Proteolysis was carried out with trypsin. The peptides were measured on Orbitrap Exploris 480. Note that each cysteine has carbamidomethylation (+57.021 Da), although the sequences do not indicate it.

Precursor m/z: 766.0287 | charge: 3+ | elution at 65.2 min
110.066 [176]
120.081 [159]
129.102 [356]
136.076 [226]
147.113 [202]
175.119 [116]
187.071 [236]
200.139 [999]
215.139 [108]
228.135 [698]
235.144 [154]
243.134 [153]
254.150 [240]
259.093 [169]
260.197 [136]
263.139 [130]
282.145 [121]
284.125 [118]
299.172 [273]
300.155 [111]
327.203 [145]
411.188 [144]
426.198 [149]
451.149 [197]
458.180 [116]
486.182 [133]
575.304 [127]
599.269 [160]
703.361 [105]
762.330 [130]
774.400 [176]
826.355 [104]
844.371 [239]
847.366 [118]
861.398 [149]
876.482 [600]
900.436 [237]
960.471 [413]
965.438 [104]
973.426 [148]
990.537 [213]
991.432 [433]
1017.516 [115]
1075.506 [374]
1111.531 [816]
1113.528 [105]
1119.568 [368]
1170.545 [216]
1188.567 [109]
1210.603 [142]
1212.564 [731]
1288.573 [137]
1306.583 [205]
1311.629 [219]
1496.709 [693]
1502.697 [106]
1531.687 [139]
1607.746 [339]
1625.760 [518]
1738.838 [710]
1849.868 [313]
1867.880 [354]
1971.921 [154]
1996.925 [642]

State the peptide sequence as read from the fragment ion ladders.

The precursor ion (m/z 766.0287, charge 3+) has a neutral mass of 2295.064 Da.

y series, reading in from the C-terminus, initial value water plus a proton (19.018):
y1 147.113: +128.095 = K
y2 260.197: +113.084 = L/I
y 575.304: +315.107 = possibly E + W
y 703.361: +128.057 = Q
y 774.400: +71.039 = A
y 960.471: +186.071 = W
y 1075.506: +115.035 = D
y 1212.564: +137.058 = H
y 1311.629: +99.065 = V
y 1496.709: +185.080 = possibly A + N, or G + Q
y 1625.760: +129.051 = E
y 1738.838: +113.078 = L/I
y 1867.880: +129.042 = E
y 1996.925: +129.045 = E
Spacing between the final y ion and MH+: 299.15 = possibly L/I + W

b series, read from the N-terminus, beginning at a proton (1.007):
b 187.071: +186.064 = possibly W, or A + D, or E + G
b 300.155: +113.084 = L/I

Reading, N- to C-terminus: [gap 186.064]LEELE[gap 185.080]VHDWAQ[gap 315.107]LK (unresolved stretches are given as masses). Read L as L or I.

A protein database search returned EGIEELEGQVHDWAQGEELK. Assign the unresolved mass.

Gap 186.064 -> EG (186.064)
Gap 185.080 -> GQ (185.080)
Gap 315.107 -> GEE (315.107)
The peptide's calculated mass is 2295.066 Da.

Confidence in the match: secure, 99%
Interpreted peaks: [(129.102, "y1-H2O"), (147.113, "y1"), (187.071, "b2"), (200.139, "QV-CO internal"), (215.139, "IE-CO internal"), (228.135, "QV internal"), (243.134, "IE internal"), (259.093, "EE internal"), (260.197, "y2"), (282.145, "b3-H2O"), (300.155, "b3"), (411.188, "b4-H2O"), (575.304, "y5"), (703.361, "y6"), (774.400, "y7"), (861.398, "b15++"), (960.471, "y8"), (1075.506, "y9"), (1212.564, "y10"), (1311.629, "y11"), (1496.709, "y13"), (1607.746, "y14-H2O"), (1625.760, "y14"), (1738.838, "y15"), (1849.868, "y16-H2O"), (1867.880, "y16"), (1996.925, "y17")]